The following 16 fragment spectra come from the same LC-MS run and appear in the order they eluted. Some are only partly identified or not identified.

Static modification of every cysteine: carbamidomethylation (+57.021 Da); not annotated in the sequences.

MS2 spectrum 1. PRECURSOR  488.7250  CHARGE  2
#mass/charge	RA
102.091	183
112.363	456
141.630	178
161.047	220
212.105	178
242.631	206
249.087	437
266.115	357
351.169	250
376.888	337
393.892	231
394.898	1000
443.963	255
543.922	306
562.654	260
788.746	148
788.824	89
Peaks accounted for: 212.105 = b_2+, 266.115 = b_3-NH3+, 351.169 = y_3+
Proposed sequence: NPADIDM[Oxidation]GK
Confidence: fairly high
Bond coverage: 2 of 8 | Neutral mass: 975.435 Da

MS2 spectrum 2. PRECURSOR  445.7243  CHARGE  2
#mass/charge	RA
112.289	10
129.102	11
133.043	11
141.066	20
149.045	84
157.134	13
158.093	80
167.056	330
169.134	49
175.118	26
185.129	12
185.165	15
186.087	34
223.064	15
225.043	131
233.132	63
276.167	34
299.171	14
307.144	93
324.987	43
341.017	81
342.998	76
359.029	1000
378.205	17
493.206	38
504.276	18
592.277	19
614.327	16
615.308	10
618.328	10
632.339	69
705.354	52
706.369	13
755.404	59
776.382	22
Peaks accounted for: 129.102 = y_1-H2O+, 133.043 = imm. C(cam), 158.093 = a_2+, 186.087 = b_2+, 299.171 = b_3+, 307.144 = y_2+, 493.206 = y_4+, 592.277 = y_5+, 705.354 = y_6+
Proposed sequence: NALVADCK
Confidence: fairly high
Bond coverage: 4 of 7 | Neutral mass: 889.434 Da

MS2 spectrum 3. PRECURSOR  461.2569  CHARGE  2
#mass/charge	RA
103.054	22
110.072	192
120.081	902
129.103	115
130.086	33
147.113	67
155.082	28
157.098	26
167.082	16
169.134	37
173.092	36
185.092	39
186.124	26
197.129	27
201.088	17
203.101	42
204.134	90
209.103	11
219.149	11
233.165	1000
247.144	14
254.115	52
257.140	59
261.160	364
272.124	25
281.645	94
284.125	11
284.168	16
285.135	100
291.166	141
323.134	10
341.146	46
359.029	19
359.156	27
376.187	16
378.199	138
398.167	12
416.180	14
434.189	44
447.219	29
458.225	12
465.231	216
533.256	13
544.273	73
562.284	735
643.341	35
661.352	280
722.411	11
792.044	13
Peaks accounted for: 120.081 = imm. F, 129.103 = y_1-H2O+, 130.086 = y_1-NH3+, 147.113 = y_1+, 157.098 = internal PS-CO, 167.082 = internal PS-H2O, 169.134 = internal VP-CO, 185.092 = internal PS, 186.124 = y_2-H2O+, 197.129 = internal VP, 204.134 = y_2+, 233.165 = a_2+, 254.115 = internal PSS-H2O, 261.160 = b_2+, 272.124 = internal PSS, 281.645 = y_6++, 291.166 = y_3+, 359.156 = internal PSSS, 378.199 = y_4+, 416.180 = internal PSSSG, 447.219 = y_5-H2O+, 465.231 = y_5+, 544.273 = y_6-H2O+, 562.284 = y_6+, 643.341 = y_7-H2O+, 661.352 = y_7+
Proposed sequence: FIVPSSSGK
Confidence: high
Bond coverage: 7 of 8 | Neutral mass: 920.499 Da

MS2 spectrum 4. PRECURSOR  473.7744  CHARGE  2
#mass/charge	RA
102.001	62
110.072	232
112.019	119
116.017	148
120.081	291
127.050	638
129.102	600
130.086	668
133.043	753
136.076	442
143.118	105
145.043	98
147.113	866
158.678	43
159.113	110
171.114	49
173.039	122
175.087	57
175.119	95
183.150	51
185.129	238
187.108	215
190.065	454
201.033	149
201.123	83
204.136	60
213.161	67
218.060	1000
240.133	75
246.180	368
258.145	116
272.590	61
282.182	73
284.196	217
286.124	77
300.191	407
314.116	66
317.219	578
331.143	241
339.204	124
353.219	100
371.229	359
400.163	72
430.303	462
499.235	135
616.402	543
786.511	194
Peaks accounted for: 129.102 = y_1-H2O+, 130.086 = y_1-NH3+, 133.043 = a_1+, 143.118 = internal GL-CO, 147.113 = y_1+, 159.113 = internal SV-CO, 171.114 = internal GL, 185.129 = internal IA, 187.108 = internal SV, 190.065 = a_2+, 201.123 = internal LS, 213.161 = internal VI, 218.060 = b_2+, 240.133 = internal GLS-H2O, 246.180 = y_2+, 258.145 = internal GLS, 284.196 = internal VIA, 300.191 = y_3-NH3+, 317.219 = y_3+, 331.143 = b_3+, 371.229 = internal SVIA, 400.163 = b_4-H2O+, 430.303 = y_4+, 499.235 = b_5-H2O+, 616.402 = y_6+, 786.511 = y_8+
Proposed sequence: CGLSVIAVK
Confidence: high
Bond coverage: 7 of 8 | Neutral mass: 945.534 Da

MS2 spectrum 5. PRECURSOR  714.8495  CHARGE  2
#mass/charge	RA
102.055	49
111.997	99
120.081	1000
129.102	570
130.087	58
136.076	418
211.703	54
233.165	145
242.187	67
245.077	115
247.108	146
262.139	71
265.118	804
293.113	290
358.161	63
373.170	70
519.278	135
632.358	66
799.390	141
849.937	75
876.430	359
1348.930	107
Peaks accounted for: 102.055 = a_1+, 120.081 = imm. F, 129.102 = y_1-H2O+, 130.087 = y_1-NH3+, 136.076 = imm. Y, 242.187 = internal LK, 245.077 = internal DE, 262.139 = y_2+, 265.118 = a_2+, 293.113 = b_2+, 358.161 = internal IDE, 373.170 = y_3-H2O+, 519.278 = y_4+, 632.358 = y_5+, 876.430 = y_7+
Proposed sequence: EYFIDELKEDK
Confidence: high
Bond coverage: 5 of 10 | Neutral mass: 1427.684 Da

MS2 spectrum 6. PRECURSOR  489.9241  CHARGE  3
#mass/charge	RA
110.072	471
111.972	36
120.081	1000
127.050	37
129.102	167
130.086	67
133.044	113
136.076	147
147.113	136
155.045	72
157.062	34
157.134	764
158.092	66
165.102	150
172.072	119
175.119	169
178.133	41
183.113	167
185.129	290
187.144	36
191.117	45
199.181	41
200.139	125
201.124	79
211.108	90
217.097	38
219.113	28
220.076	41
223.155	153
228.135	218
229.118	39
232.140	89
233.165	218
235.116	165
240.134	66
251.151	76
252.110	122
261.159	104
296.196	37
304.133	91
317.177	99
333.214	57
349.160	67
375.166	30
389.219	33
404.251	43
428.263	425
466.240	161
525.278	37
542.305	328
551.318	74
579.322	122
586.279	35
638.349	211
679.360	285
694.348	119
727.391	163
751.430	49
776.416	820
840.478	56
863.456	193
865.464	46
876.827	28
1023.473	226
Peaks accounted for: 110.072 = imm. H, 120.081 = imm. F, 133.044 = imm. C(cam), 157.134 = a_2+, 158.092 = y_1-NH3+, 175.119 = y_1+, 185.129 = b_2+, 232.140 = y_2+, 233.165 = internal LF-CO, 252.110 = internal HN, 261.159 = internal LF, 349.160 = internal PHN, 428.263 = y_4+, 466.240 = y_12+++, 525.278 = y_5-NH3+, 542.305 = y_5+, 679.360 = y_6+, 776.416 = y_7+, 863.456 = y_8+, 1023.473 = y_9+
Proposed sequence: ALLFCSPHNPVGR
Confidence: high
Bond coverage: 10 of 12 | Neutral mass: 1466.750 Da
Another precursor seems to contribute: LNISFASVK/2 at m/z 489.79, with 147.113 = y_1+, 228.135 = b_2+, 333.214 = y_3+, 404.251 = y_4+, 551.318 = y_5+, 638.349 = y_6+, 751.430 = y_7+

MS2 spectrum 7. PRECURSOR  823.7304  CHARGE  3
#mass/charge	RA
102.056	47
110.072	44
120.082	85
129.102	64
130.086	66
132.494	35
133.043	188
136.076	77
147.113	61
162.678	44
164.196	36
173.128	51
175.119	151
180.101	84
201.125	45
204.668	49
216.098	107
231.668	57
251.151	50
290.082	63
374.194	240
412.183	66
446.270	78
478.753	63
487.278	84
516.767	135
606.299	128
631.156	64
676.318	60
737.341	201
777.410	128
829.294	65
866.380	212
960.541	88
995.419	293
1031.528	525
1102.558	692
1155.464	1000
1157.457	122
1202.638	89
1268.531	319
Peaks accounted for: 102.056 = imm. E, 110.072 = imm. H, 133.043 = imm. C(cam), 175.119 = y_1+, 251.151 = internal HI, 290.082 = internal CE, 374.194 = b_3+, 446.270 = y_4+, 478.753 = b_9-H2O++, 487.278 = b_4+, 606.299 = y_5+, 737.341 = y_6+, 866.380 = y_7+, 995.419 = y_8+, 1031.528 = b_10+, 1102.558 = b_11+, 1155.464 = y_9+, 1268.531 = y_10+
Proposed sequence: VHHIIETSGGAVICEEMCTGIR
Confidence: high
Bond coverage: 12 of 21 | Neutral mass: 2468.169 Da

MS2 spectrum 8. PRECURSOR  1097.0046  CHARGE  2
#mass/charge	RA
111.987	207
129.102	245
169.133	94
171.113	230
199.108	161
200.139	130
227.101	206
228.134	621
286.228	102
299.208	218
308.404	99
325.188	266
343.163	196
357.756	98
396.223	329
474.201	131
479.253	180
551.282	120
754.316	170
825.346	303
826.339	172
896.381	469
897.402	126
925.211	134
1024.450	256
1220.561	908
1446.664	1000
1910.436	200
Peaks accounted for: 129.102 = y_1-H2O+, 171.113 = b_2+, 199.108 = internal PE-CO, 200.139 = a_3+, 227.101 = internal PE, 228.134 = b_3+, 325.188 = internal PVQ, 396.223 = internal PVQA, 479.253 = y_4+, 551.282 = internal PEPVQ, 754.316 = y_6+, 825.346 = y_7+, 896.381 = y_8+, 1024.450 = y_9+, 1220.561 = y_11+, 1446.664 = y_13+
Proposed sequence: VAGVDMSSPEPVQAACDNFAK
Confidence: fairly high
Bond coverage: 9 of 20 | Neutral mass: 2191.995 Da

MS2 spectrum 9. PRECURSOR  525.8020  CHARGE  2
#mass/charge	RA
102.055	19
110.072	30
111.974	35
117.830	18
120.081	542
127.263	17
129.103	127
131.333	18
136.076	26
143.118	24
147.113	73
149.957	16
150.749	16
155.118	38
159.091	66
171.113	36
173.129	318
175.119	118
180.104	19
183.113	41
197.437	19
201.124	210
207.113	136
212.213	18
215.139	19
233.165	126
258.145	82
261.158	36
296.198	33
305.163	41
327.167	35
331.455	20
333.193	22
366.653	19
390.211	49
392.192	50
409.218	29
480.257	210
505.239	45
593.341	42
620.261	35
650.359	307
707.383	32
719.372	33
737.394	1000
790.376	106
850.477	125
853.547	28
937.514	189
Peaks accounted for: 120.081 = imm. F, 143.118 = internal GI-CO, 171.113 = internal GI, 173.129 = a_2+, 175.119 = y_1+, 183.113 = b_2-H2O+, 201.124 = b_2+, 258.145 = internal ISG, 296.198 = b_3-H2O+, 305.163 = y_2-NH3+, 392.192 = y_3-NH3+, 409.218 = y_3+, 480.257 = y_4+, 593.341 = y_5+, 650.359 = y_6+, 737.394 = y_7+, 850.477 = y_8+, 937.514 = y_9+
Proposed sequence: LSISGIASFR
Confidence: high
Bond coverage: 8 of 9 | Neutral mass: 1049.589 Da

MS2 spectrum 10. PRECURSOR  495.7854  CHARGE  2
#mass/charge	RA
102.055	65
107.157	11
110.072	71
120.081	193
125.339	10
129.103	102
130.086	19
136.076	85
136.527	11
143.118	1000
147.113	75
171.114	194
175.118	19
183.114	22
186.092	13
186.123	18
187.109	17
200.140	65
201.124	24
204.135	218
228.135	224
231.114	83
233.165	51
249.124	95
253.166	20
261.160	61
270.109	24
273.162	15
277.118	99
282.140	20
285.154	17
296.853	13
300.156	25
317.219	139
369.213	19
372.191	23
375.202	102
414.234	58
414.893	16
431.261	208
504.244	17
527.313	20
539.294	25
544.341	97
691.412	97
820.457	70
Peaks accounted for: 102.055 = imm. E, 120.081 = imm. F, 129.103 = y_1-H2O+, 130.086 = y_1-NH3+, 143.118 = a_2+, 147.113 = y_1+, 171.114 = b_2+, 186.123 = y_2-H2O+, 187.109 = y_2-NH3+, 200.140 = internal IN-CO, 204.135 = y_2+, 228.135 = internal IN, 233.165 = internal FI-CO, 249.124 = internal EF-CO, 261.160 = internal FI, 277.118 = internal EF, 282.140 = b_3-H2O+, 285.154 = internal NLG, 300.156 = b_3+, 317.219 = y_3+, 375.202 = internal FIN, 414.234 = y_4-NH3+, 431.261 = y_4+, 504.244 = internal EFIN, 527.313 = y_5-NH3+, 544.341 = y_5+, 691.412 = y_6+, 820.457 = y_7+
Proposed sequence: GIEFINLGK
Confidence: high
Bond coverage: 7 of 8 | Neutral mass: 989.556 Da

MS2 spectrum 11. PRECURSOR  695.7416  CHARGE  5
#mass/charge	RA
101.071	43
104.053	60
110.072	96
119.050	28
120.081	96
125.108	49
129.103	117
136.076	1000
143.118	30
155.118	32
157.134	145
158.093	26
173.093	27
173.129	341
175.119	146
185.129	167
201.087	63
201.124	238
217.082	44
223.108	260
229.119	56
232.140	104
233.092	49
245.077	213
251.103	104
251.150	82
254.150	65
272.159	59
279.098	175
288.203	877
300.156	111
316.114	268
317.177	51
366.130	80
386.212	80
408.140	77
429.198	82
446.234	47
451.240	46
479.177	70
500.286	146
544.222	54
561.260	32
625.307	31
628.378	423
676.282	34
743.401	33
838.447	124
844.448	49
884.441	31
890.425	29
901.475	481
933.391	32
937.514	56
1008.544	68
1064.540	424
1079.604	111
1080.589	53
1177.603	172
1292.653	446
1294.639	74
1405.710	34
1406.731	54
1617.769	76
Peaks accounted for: 101.071 = imm. Q, 110.072 = imm. H, 158.093 = y_1-NH3+, 175.119 = y_1+, 232.140 = y_2+, 251.150 = b_2+, 446.234 = y_4+, 561.260 = y_5+, 676.282 = y_6+, 933.391 = y_8+, 1617.769 = b_16+
Proposed sequence: LHAETDKGGVSEAQHGIAELGTIVQEQDDVDGR
Confidence: fairly high
Bond coverage: 8 of 32 | Neutral mass: 3473.672 Da
Another precursor seems to contribute: LSYDEAIDLYGTDKPDLR/3 at m/z 695.35, with 201.124 = b_2+, 288.203 = y_2+, 628.378 = y_5+, 743.401 = y_6+, 844.448 = y_7+, 901.475 = y_8+, 1064.540 = y_9+, 1292.653 = y_11+

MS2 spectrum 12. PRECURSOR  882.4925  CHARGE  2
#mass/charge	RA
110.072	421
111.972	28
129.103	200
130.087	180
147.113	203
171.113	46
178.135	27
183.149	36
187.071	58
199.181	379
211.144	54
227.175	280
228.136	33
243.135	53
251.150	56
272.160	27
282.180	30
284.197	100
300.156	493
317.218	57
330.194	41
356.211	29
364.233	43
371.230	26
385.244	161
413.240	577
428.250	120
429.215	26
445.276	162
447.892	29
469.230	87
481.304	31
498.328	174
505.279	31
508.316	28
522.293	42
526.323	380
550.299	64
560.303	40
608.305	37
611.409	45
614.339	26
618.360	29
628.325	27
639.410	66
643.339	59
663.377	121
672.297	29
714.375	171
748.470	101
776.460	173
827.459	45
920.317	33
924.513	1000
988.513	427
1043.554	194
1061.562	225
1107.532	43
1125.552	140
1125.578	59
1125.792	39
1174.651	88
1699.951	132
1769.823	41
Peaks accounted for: 110.072 = imm. H, 129.103 = y_1-H2O+, 130.087 = y_1-NH3+, 147.113 = y_1+, 171.113 = internal LG, 183.149 = internal PI-CO, 187.071 = internal GE, 199.181 = a_2+, 211.144 = internal PI, 227.175 = b_2+, 243.135 = internal EL, 251.150 = internal IH, 282.180 = internal PIA, 284.197 = b_3+, 300.156 = internal LGE, 317.218 = y_3+, 364.233 = internal LIH, 385.244 = a_4+, 413.240 = b_4+, 428.250 = y_4-NH3+, 429.215 = internal PIAM[Oxidation], 445.276 = y_4+, 498.328 = a_5+, 508.316 = b_5-H2O+, 526.323 = b_5+, 560.303 = y_5+, 611.409 = a_6+, 639.410 = b_6+, 643.339 = y_6-CH4SO+, 672.297 = internal PIAM[Oxidation]DQ, 714.375 = y_7-CH4SO+, 748.470 = a_7+, 776.460 = b_7+, 827.459 = y_8-CH4SO+, 924.513 = y_9-CH4SO+, 988.513 = y_9+, 1125.578 = y_10+, 1174.651 = y_11-CH4SO+
Proposed sequence: ILGELIHPIAM[Oxidation]DQGLK
Confidence: high
Bond coverage: 10 of 15 | Neutral mass: 1762.970 Da

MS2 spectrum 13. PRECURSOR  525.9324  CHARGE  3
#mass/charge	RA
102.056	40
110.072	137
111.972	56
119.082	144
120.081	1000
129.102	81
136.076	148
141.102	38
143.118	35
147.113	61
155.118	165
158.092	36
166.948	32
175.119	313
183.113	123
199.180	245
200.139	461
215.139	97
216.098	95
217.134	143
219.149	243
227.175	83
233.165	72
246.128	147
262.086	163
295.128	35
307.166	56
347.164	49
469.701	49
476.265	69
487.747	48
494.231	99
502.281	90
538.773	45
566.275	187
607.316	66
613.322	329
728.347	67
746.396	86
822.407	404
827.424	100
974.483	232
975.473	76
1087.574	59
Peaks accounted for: 110.072 = imm. H, 120.081 = imm. F, 158.092 = y_1-NH3+, 175.119 = y_1+, 200.139 = a_2+, 215.139 = internal LT, 262.086 = internal TC, 307.166 = y_5++, 476.265 = y_4+, 487.747 = y_8++, 613.322 = y_5+, 728.347 = y_6+, 827.424 = y_7+, 974.483 = y_8+, 1087.574 = y_9+
Proposed sequence: NLTCIFVDHGLMR
Confidence: high
Bond coverage: 7 of 12 | Neutral mass: 1574.775 Da

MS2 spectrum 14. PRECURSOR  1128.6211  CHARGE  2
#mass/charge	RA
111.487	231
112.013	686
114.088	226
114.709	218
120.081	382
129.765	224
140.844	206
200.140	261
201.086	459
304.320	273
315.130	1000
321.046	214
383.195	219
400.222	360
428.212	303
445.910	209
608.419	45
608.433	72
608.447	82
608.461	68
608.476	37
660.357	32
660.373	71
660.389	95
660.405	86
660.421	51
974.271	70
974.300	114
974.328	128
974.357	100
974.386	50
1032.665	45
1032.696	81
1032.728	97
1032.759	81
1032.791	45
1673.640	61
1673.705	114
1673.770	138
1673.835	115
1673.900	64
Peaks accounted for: 120.081 = imm. F, 201.086 = b_2+, 315.130 = b_3+, 400.222 = a_4+, 428.212 = b_4+, 660.389 = y_6+
Proposed sequence: AENILNPLQAGGTGIFLGTIEK
Confidence: low
Neutral mass: 2255.228 Da

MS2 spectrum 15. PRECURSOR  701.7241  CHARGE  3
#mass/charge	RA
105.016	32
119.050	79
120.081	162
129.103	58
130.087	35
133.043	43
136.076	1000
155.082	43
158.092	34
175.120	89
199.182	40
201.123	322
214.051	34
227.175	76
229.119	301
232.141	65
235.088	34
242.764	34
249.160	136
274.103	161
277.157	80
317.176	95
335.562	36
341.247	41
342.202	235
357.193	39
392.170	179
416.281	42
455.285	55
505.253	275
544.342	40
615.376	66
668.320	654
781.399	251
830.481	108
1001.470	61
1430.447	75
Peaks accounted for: 129.103 = y_1-H2O+, 130.087 = y_1-NH3+, 136.076 = imm. Y, 155.082 = internal PG, 199.182 = internal II-CO, 201.123 = a_2+, 227.175 = internal II, 229.119 = b_2+, 342.202 = b_3+, 416.281 = y_4+, 455.285 = b_4+, 544.342 = y_5+, 615.376 = y_6+, 830.481 = y_8+
Proposed sequence: DIIIIPGYGM[Oxidation]ALSQAQGLVK
Confidence: fairly high
Bond coverage: 7 of 19 | Neutral mass: 2102.150 Da
Another precursor seems to contribute: TGDLGWLDDEGYLYLCGR/3 at m/z 701.66, with 175.120 = y_1+, 232.141 = y_2+, 274.103 = b_3+, 392.170 = y_3+, 505.253 = y_4+, 668.320 = y_5+, 781.399 = y_6+

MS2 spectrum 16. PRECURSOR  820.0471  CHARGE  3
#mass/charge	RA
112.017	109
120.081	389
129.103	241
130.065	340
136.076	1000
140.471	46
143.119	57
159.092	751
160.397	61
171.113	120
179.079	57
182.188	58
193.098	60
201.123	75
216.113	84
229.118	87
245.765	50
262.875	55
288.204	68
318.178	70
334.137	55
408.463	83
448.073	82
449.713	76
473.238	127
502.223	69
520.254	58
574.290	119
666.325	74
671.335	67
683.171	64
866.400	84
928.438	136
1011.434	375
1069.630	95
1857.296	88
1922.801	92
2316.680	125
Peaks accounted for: 120.081 = imm. F, 129.103 = y_1-H2O+, 136.076 = imm. Y, 159.092 = imm. W, 171.113 = a_2+, 201.123 = internal ID-CO, 229.118 = internal ID, 318.178 = y_3+, 473.238 = internal PLFD, 502.223 = y_5-NH3+, 520.254 = internal WGYI, 574.290 = b_5+, 666.325 = y_6+, 671.335 = b_6+, 928.438 = b_9+, 1011.434 = y_9+
Proposed sequence: TPLFDPEAGWGYIDTEFSNGNK
Confidence: fairly high
Bond coverage: 6 of 21 | Neutral mass: 2457.119 Da

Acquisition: Digestion was done with trypsin. The data come from Q Exactive.